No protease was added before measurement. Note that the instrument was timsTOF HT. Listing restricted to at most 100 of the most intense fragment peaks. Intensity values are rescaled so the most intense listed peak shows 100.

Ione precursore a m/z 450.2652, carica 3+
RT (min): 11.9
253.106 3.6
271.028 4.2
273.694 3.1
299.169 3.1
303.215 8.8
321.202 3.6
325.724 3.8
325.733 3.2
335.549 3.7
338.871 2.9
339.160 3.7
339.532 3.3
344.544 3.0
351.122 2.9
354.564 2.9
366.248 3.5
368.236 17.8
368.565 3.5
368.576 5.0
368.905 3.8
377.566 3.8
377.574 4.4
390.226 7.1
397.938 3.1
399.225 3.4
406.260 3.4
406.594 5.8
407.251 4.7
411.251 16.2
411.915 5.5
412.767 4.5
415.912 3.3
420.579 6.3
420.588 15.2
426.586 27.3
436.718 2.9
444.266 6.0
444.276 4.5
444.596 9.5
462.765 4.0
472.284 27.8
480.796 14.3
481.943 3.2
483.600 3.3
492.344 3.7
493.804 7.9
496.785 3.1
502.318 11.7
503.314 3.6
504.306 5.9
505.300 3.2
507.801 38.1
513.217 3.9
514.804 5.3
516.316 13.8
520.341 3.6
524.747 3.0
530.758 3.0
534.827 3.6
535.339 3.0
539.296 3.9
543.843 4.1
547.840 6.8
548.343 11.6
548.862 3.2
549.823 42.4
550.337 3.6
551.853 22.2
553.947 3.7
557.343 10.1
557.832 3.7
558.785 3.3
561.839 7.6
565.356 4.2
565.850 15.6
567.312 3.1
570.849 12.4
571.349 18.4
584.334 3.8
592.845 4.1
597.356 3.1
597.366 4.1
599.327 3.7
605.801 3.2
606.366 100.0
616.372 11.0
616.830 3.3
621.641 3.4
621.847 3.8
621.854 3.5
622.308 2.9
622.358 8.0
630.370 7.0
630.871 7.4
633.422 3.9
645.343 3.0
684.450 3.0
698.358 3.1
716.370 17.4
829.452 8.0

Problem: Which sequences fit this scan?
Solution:
1. HIRIINGRAVEA (0.99)

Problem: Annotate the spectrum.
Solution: 390.226 = b3-NH3, 407.251 = b3, 444.266 = precursor-H2O+++, 444.596 = precursor-H2O+++ isotope, 462.765 = y9-H2O++, 472.284 = b8-NH3++, 480.796 = b8++, 492.344 = a4, 503.314 = b4-NH3, 507.801 = b9-NH3++, 516.316 = b9++, 520.341 = b4, 549.823 = y10++, 557.343 = b10-NH3++, 565.850 = b10++, 597.356 = y11-H2O++, 606.366 = y11++, 621.854 = b11-NH3++, 630.370 = b11++, 630.871 = b11++ isotope, 633.422 = b5, 698.358 = y7-H2O, 716.370 = y7, 829.452 = y8

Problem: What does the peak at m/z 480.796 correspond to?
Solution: That's b8++ at m/z 480.796, in other words the first 8 residues (HIRIINGR), charge 2+.